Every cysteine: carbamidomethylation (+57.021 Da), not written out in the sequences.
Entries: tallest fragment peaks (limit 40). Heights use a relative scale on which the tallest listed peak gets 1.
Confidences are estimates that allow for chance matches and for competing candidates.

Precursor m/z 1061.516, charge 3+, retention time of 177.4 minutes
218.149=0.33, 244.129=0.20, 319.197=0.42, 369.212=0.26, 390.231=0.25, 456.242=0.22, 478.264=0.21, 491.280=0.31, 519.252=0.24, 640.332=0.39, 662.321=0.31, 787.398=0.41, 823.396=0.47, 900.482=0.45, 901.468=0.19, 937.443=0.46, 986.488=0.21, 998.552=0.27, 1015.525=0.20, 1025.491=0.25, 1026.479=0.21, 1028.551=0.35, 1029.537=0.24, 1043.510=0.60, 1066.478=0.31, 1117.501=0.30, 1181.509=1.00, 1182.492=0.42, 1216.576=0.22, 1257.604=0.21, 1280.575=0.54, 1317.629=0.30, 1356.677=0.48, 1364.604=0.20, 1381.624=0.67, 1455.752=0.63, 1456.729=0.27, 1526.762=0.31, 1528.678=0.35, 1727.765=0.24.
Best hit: KDPEGLFLQDNVVAQFTVDENGQM(ox)TATAK, probability 99%
Chemical formula: C137H216N36O49S
Calculated mass: 3181.5238 Da
Intensity explained: 70%
Bond coverage: 20 of 28
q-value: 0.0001
Measured neutral mass: 3181.526 Da
Peaks accounted for: {"218.149": "y2+", "244.129": "b2+", "319.197": "y3+", "390.231": "y4+", "491.280": "y5+", "640.332": "b6+", "787.398": "b7+", "823.396": "y8+", "900.482": "b8+", "901.468": "b16++", "937.443": "y9+", "1028.551": "b9+", "1066.478": "y10+", "1181.509": "y11+", "1216.576": "y12-CH4SO+", "1257.604": "b11+", "1280.575": "y12+", "1317.629": "y13-CH4SO+", "1356.677": "b12+", "1364.604": "y13-NH3+", "1381.624": "y13+", "1455.752": "b13+", "1526.762": "b14+", "1528.678": "y14+", "1727.765": "y16+"}

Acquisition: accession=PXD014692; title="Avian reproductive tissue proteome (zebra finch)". Organism: Taeniopygia guttata. Gonads dounced in RIPA buffer, 150 µg protein run on NuPAGE gel, 4 molecular-weight fractions per sample, in-gel trypsin digestion, StageTip desalting; EASY-nLC 1200 C18 215-min gradient, Q Exactive HF Top20 DDA, MaxQuant LFQ. Sample conditions: run type: fraction series; extract: RIPA buffer protein extract, SDS-PAGE in-gel tryptic digest. The proteins underwent trypsin digestion. Ions fragmented via HCD.